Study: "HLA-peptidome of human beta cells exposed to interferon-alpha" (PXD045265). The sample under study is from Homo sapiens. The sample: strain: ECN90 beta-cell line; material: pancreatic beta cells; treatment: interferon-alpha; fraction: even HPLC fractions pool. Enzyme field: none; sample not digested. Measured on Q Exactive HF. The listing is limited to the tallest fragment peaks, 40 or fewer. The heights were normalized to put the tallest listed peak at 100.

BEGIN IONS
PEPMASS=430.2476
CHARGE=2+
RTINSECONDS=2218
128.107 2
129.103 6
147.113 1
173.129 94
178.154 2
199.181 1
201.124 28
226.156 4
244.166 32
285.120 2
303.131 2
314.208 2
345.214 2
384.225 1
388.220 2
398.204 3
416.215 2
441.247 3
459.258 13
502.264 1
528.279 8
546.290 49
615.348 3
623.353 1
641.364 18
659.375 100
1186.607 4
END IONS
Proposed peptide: SILSGGTPK (prob. 0.99)
Mods: none
Calculated monoisotopic mass: 858.4811 Da
Precursor error: -0.5 ppm
Share of listed intensity explained: 94%
Bond coverage: 6 of 8
Measured neutral mass: 858.481 Da
Residues the ladder does not order: S1-I2
Peak labels:
129.103,y1-H2O
147.113,y1
173.129,a2
201.124,b2
226.156,y2-H2O
244.166,y2
303.131,int(SGGT)
314.208,b3
345.214,y3
384.225,y4-H2O
441.247,y5-H2O
459.258,y5
528.279,y6-H2O
546.290,y6
641.364,y7-H2O
659.375,y7